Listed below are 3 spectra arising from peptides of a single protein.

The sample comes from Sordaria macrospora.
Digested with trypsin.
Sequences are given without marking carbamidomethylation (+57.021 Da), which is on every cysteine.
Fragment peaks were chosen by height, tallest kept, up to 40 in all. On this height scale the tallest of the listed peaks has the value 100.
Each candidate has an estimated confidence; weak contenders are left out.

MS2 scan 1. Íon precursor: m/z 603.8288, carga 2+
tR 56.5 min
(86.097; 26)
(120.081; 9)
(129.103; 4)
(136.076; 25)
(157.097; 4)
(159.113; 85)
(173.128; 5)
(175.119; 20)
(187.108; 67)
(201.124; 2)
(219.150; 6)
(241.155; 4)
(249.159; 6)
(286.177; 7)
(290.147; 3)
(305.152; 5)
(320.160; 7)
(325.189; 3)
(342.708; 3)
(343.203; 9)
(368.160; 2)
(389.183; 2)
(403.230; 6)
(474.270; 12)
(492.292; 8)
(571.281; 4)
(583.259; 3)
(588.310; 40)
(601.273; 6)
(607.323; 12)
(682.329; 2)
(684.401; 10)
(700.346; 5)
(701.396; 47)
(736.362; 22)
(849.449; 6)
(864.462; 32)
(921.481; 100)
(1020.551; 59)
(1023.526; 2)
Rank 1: SVVGYLNALDR, very high
Fragment annotation: 175.119 is y1; 290.147 is y2; 403.230 is y3; 474.270 is y4; 588.310 is y5; 701.396 is y6; 864.462 is y7; 921.481 is y8; 1020.551 is y9; 187.108 is b2; 286.177 is b3; 343.203 is b4; 571.281 is y5-17; 325.189 is b4-18; 159.113 is a2; 129.103 is int(VG-28); 157.097 is int(VG); 320.160 is int(VGY); 86.097 is immonium L/I; 136.076 is immonium Y

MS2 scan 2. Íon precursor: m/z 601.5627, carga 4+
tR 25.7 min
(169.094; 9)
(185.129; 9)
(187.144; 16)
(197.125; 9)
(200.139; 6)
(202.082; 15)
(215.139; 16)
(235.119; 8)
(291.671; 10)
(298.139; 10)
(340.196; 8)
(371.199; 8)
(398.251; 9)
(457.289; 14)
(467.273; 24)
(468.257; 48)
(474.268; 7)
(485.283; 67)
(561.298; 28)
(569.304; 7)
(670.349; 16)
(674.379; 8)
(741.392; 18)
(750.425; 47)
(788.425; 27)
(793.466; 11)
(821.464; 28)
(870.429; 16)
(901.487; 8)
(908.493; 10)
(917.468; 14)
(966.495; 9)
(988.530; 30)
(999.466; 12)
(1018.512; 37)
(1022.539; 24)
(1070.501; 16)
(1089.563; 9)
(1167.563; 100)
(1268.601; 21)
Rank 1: RLQSPPAASNITPAEEATTPHSK, very high
Fragment annotation: 371.199 is y3; 468.257 is y4; 569.304 is y5; 670.349 is y6; 741.392 is y7; 870.429 is y8; 999.466 is y9; 1070.501 is y10; 1167.563 is y11; 1268.601 is y12; 398.251 is b3; 485.283 is b4; 291.671 is b5(2+); 340.196 is b6(2+); 750.425 is b7; 821.464 is b8; 908.493 is b9; 1022.539 is b10; 467.273 is b4-18; 457.289 is a4; 793.466 is a8; 187.144 is int(IT-28); 202.082 is int(SN); 215.139 is int(IT); 235.119 is int(PH); 298.139 is int(PAE)

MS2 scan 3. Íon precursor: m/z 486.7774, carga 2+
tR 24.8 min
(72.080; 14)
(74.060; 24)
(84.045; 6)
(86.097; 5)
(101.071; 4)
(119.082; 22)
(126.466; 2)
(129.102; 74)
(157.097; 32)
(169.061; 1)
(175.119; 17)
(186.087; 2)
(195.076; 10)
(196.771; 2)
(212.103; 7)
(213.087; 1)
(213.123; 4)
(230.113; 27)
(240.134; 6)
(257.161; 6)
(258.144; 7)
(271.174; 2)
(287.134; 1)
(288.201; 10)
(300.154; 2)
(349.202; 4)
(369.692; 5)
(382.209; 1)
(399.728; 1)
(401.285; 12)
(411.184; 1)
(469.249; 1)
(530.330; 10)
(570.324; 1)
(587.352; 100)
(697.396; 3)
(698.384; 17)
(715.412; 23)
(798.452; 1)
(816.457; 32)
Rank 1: GVTQGELLR, very high
Fragment annotation: 175.119 is y1; 288.201 is y2; 401.285 is y3; 530.330 is y4; 587.352 is y5; 715.412 is y6; 816.457 is y7; 157.097 is b2; 258.144 is b3; 271.174 is y2-17; 570.324 is y5-17; 697.396 is y6-18; 698.384 is y6-17; 349.202 is y6-18(2+); 798.452 is y7-18; 399.728 is y7-18(2+); 240.134 is b3-18; 129.102 is a2; 186.087 is int(QG); 212.103 is int(TQ-18); 230.113 is int(TQ); 287.134 is int(TQG); 300.154 is int(GEL); 72.080 is immonium V; 74.060 is immonium T; 84.045 is immonium E-18; 86.097 is immonium L/I; 101.071 is immonium Q

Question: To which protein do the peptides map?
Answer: Uncharacterized protein (SMACR_00183, A0A8S9A7U9).

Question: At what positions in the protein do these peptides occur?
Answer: SVVGYLNALDR (171-181), GVTQGELLR (354-362), RLQSPPAASNITPAEEATTPHSK (500-522).

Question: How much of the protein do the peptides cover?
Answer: 7% of the protein: 43 of 653 residues.